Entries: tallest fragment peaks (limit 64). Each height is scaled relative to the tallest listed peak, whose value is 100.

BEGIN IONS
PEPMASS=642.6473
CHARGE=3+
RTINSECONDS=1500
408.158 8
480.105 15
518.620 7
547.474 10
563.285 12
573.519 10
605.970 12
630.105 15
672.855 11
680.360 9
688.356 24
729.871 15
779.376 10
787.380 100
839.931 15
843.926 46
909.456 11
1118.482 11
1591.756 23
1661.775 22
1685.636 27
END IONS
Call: [Gln->pyro-Glu]-QQLDDSERYKLEYQK
Estimated probability: 0.90
PTMs: cyclisation to pyroglutamate on the N-terminus; Chemical formula: C84H128N22O30; Calculated monoisotopic mass: 1924.9167 Da; Precursor error: +1.8 ppm; Explained intensity: 44%; Backbone bonds with an ion: 5 of 14; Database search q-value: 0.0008; Observed mass: 1924.920 Da
Peak labels: 680.360 y5, 729.871 y11^2+, 787.380 y12^2+, 843.926 y13^2+, 1118.482 b9

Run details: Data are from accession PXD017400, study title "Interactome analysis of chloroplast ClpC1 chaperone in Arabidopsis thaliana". Sample organism: Arabidopsis thaliana. Recorded for this sample: material: rosette leaf, StrepTactin affinity eluate. Digestion enzyme: trypsin. Instrument = Q Exactive.